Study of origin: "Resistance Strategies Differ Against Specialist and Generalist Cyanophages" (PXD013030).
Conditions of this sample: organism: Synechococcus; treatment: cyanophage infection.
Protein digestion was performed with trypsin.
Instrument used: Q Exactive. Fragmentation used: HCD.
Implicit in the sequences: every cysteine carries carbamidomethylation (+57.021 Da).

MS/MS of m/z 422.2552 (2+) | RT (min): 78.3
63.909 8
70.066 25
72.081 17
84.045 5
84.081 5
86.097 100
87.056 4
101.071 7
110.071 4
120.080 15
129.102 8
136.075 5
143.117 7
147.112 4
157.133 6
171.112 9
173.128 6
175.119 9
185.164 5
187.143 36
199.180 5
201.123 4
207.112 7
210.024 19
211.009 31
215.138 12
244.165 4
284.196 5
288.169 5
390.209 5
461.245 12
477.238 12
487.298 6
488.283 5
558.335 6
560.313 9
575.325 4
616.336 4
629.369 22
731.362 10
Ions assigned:
y1 +R: 175.12
y5: 487.30
y6 +A: 558.34
y7 +A: 629.37
b2 +TL: 215.14
a2: 187.14
internal AV-28: 143.12
internal AV: 171.11
immonium V: 72.08
immonium L/I: 86.10
Proposed peptides:
* TLAAAAVAR (prob. 99%)
Molecular formula: C36H66N12O11; Theoretical neutral mass: 842.4974 Da; Mass error: -1.8 ppm